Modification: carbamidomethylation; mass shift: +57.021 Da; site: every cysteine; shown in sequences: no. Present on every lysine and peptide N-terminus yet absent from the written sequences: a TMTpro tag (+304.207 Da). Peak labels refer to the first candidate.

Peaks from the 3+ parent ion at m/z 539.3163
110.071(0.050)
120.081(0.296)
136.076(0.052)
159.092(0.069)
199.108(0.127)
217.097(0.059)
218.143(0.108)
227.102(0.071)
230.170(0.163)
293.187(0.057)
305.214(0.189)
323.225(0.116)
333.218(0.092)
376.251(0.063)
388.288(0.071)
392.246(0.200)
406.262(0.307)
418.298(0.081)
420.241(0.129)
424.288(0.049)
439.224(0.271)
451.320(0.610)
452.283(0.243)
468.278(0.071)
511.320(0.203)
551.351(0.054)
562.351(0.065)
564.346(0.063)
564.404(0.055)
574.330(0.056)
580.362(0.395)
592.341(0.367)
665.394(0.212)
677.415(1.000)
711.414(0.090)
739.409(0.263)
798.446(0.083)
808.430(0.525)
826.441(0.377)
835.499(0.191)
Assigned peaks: y(1) 451.32, y(2) 580.36, y(3) 677.42, b(1) 406.26, b(2) 592.34, b(3) 739.41, b(4) 826.44, y(2)-18 562.35, b(2)-18 574.33, b(4)-18 808.43, a(2) 564.35, a(3) 711.41, a(4) 798.45, internal PE-28 199.11, internal PE 227.10, imm F 120.08, imm W 159.09, cleaved tag 305.21
Candidate sequences:
* TWFSIPEK [confident, 99%]
Modifications: only the fixed ones
Formula: C65[13C]14H120N12[15N]4O19
Calculated mass: 1614.9267 Da
Matched intensity: 66%
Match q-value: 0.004
Source protein: Dihydrofolate reductase (Dhfr, P00375)
Order not fixed by the main ion series: none

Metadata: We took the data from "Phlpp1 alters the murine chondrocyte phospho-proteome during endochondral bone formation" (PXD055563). Species: Mus musculus. Sample details: material: chondrocytes; extract: total protein (unenriched); fraction: 06. The protease here was trypsin. These spectra were measured on Orbitrap Fusion Lumos.